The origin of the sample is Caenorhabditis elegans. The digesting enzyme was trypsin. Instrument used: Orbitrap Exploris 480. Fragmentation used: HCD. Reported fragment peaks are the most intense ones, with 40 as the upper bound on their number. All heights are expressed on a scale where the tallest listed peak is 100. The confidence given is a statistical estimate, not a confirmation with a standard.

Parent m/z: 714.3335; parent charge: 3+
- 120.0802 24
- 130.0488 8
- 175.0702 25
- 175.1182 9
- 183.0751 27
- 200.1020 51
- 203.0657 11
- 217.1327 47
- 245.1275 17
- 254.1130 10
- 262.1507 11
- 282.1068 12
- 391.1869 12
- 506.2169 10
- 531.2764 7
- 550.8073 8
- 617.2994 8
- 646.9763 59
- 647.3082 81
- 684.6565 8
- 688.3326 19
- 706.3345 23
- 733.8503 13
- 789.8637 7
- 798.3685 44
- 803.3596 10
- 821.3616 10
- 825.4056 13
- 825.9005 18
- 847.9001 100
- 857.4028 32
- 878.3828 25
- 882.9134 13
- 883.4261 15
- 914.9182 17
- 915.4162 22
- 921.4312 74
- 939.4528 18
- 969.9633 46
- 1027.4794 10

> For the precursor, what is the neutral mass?
With 1.00728 as the proton mass, (m/z − 1.00728) × 3 = 2139.979 Da.

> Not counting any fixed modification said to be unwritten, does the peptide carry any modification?
Nope.

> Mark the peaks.
m/z 847.9001: y(15)^2+
m/z 647.3082: y(17)^3+ isotope
m/z 921.4312: y(16)^2+
m/z 646.9763: y(17)^3+
m/z 969.9633: y(17)^2+
m/z 798.3685: y(14)^2+
m/z 175.0702: a(2)
m/z 878.3828: y(8)
m/z 120.0802: F immonium
m/z 706.3345: y(6)
m/z 688.3326: y(6)-H2O
m/z 245.1275: y(2)-NH3
m/z 733.8503: y(13)^2+
m/z 282.1068: b(3)-H2O
m/z 391.1869: y(3)
m/z 262.1507: y(2)
m/z 203.0657: b(2)
m/z 803.3596: y(7)-H2O
m/z 821.3616: y(7)
m/z 506.2169: y(4)
m/z 175.1182: y(1)

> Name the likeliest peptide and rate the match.
DSPFVERPTSFGDSLDESR
Match confidence: 99%
Could also be: n/a